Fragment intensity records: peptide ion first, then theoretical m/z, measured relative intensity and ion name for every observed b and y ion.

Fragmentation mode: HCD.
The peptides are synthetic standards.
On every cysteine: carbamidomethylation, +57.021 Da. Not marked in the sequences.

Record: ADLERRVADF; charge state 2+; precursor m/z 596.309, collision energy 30
607.320 [3] = y5
585.299 [1] = b5
560.791 [1] = y9²⁺
513.770 [100] = b9²⁺
503.277 [98] = y8²⁺
456.257 [4] = b8²⁺
420.738 [12] = b7²⁺
382.214 [25] = y6²⁺
371.204 [5] = b6²⁺
352.150 [1] = y3
300.155 [2] = b3
281.113 [7] = y2
187.071 [5] = b2
166.086 [6] = y1

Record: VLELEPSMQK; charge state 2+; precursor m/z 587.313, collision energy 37
1074.550 [4] = y9
961.466 [17] = y8
832.423 [17] = y7
719.339 [11] = y6
590.297 [100] = y5
493.244 [13] = y4
455.286 [1] = b4
406.212 [15] = y3
342.202 [16] = b3
295.652 [3] = y5²⁺
275.171 [15] = y2
213.160 [49] = b2
147.113 [7] = y1

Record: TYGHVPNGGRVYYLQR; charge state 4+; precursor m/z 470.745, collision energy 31
841.457 [2] = y6
808.426 [2] = y14²⁺
779.916 [2] = y13²⁺
742.388 [2] = y5
711.386 [24] = y12²⁺
661.852 [100] = y11²⁺
613.325 [16] = y10²⁺
593.641 [6] = y15³⁺
579.325 [2] = y4
558.267 [3] = b5
556.304 [10] = y9²⁺
539.287 [8] = y14³⁺
527.793 [1] = y8²⁺
520.279 [5] = y13³⁺
459.199 [7] = b4
441.570 [5] = y11³⁺
416.262 [3] = y3
303.178 [2] = y2
265.118 [1] = b2
175.119 [4] = y1

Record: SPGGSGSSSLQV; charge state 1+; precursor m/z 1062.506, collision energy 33
975.474 [52] = y11
945.427 [49] = b11
878.421 [12] = y10
821.400 [7] = y9
817.369 [73] = b10
704.285 [48] = b9
617.253 [60] = b8
530.221 [80] = b7
443.188 [100] = b6
386.167 [52] = b5
359.229 [15] = y3
299.135 [91] = b4
246.145 [48] = y2
242.114 [23] = b3
185.092 [36] = b2

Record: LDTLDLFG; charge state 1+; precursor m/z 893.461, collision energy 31
671.361 [9] = b6
558.277 [62] = b5
443.250 [19] = b4
330.166 [100] = b3
229.118 [48] = b2
223.108 [11] = y2

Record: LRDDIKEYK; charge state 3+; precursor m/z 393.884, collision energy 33
741.425 [3] = b6
613.330 [10] = b5
567.314 [24] = y4
517.269 [2] = b8²⁺
500.246 [100] = b4
439.219 [12] = y3
435.738 [7] = b7²⁺
385.219 [25] = b3
340.703 [9] = y5²⁺
310.176 [20] = y2
284.160 [3] = y4²⁺
270.192 [4] = b2
147.113 [15] = y1

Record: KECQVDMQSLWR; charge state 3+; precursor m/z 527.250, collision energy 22
1106.460 [1] = b9
1019.428 [6] = b8
935.440 [16] = y7
891.370 [20] = b7
820.413 [18] = y6
760.329 [73] = b6
689.373 [43] = y5
645.302 [21] = b5
561.314 [100] = y4
553.734 [10] = b9²⁺
546.234 [24] = b4
517.758 [4] = y8²⁺
510.218 [11] = b8²⁺
474.282 [24] = y3
468.224 [4] = y7²⁺
446.189 [13] = b7²⁺
418.175 [4] = b3
410.710 [15] = y6²⁺
380.668 [23] = b6²⁺
361.198 [26] = y2
345.190 [8] = y5²⁺
323.155 [5] = b5²⁺
281.161 [6] = y4²⁺
273.621 [4] = b4²⁺
258.145 [1] = b2
237.645 [4] = y3²⁺
175.119 [8] = y1

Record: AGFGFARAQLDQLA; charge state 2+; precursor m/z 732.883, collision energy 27
1262.628 [67] = b12
1189.632 [9] = y11
1134.569 [65] = b11
1132.611 [7] = y10
1019.542 [44] = b10
985.543 [13] = y9
914.505 [7] = y8
906.458 [50] = b9
778.399 [16] = b8
707.362 [17] = b7
688.359 [49] = b13²⁺
687.367 [2] = y6
668.854 [2] = y12²⁺
631.817 [100] = b12²⁺
567.788 [58] = b11²⁺
551.261 [4] = b6
510.275 [19] = b10²⁺
480.224 [10] = b5
453.733 [15] = b9²⁺
446.225 [5] = y4
389.703 [1] = b8²⁺
333.156 [13] = b4
331.198 [8] = y3
276.134 [11] = b3
203.139 [37] = y2
129.066 [2] = b2